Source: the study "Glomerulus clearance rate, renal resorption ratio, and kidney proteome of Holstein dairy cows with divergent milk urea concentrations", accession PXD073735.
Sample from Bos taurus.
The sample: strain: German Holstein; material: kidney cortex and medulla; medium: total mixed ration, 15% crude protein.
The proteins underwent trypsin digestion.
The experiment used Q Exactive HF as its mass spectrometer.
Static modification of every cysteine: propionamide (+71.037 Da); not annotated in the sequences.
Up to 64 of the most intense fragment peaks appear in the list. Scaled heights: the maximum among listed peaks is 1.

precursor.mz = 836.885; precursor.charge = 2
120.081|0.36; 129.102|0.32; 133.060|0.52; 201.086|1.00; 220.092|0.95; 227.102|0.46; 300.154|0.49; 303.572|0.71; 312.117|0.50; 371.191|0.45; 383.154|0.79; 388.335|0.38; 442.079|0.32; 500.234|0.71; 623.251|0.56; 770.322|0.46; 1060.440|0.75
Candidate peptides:
* EAEAVIPDHCVFASN (high, 90%)
Modifications: only the fixed ones; Theoretical neutral mass: 1671.7563 Da; Bond coverage: 5 of 14; Neutral mass: 1671.755 Da; Order not shown by the fragments: E1-A2, E3-V5, P7-A13
Assignments:
F immonium: 120.081
y1+: 133.060
b2+: 201.086
y2+: 220.092
internal EAV: 300.154
b3-H2O+: 312.117
internal AEAV: 371.191
b4-H2O+: 383.154
b5+: 500.234
internal PDHCVF: 770.322
y9+: 1060.440